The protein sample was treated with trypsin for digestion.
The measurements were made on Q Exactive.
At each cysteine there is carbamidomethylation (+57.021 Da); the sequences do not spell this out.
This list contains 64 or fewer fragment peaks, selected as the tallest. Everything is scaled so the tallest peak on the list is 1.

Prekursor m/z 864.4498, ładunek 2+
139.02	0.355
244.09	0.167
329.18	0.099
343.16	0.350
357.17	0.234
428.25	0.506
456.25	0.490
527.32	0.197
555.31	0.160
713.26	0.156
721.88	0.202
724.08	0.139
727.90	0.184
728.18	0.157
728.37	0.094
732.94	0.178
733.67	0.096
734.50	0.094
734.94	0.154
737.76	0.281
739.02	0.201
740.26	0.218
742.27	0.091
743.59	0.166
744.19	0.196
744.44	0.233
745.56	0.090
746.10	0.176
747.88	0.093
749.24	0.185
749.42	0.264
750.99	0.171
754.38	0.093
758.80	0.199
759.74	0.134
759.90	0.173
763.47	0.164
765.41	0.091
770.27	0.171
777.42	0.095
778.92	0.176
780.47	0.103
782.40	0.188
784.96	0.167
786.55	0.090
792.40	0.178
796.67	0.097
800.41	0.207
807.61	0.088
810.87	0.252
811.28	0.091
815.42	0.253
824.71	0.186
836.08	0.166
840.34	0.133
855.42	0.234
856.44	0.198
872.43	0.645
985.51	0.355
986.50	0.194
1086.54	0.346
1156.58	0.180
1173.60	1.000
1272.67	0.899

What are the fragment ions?
244.09 int GEG, 343.16 b4, 428.25 a5, 456.25 b5, 527.32 a6, 555.31 b6, 721.88 y14(2+), 728.37 y6, 782.40 b16-H2O(2+), 872.43 y8, 985.51 y9, 1086.54 y10, 1156.58 y11-NH3, 1173.60 y11, 1272.67 y12

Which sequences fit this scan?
{"VGEGIVSTIGSSDNHKK": "high"}

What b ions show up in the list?
b4, b5 and b6.

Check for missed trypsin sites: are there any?
The count is 1, after K16.

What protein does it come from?
Flotillin-like protein FloA (floA, P54466), residues 176 to 192.

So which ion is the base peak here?
m/z: 1173.60 | Ion: y11 | Description: the last 11 residues (STIGSSDNHKK), charge 1+